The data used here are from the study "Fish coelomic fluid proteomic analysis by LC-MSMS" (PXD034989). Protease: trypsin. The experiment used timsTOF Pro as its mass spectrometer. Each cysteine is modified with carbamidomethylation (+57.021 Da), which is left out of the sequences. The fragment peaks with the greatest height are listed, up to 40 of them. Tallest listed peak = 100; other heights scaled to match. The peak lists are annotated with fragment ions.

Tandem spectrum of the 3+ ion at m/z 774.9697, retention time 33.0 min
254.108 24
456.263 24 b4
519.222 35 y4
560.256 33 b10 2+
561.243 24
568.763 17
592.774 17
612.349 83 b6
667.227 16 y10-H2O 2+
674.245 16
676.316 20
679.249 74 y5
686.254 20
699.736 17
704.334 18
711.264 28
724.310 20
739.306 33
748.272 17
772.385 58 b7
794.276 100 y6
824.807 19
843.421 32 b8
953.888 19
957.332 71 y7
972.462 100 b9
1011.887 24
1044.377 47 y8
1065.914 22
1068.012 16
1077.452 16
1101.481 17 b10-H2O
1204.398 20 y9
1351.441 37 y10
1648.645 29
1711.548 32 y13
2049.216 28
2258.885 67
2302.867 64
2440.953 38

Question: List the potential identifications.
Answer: KPMVGVCAEM[Oxidation]CSYDCDCPK (confident, 99%)

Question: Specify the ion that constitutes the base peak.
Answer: You are looking at y6 at m/z 794.276, which corresponds to the last 6 residues (DCDCPK), charge 1+.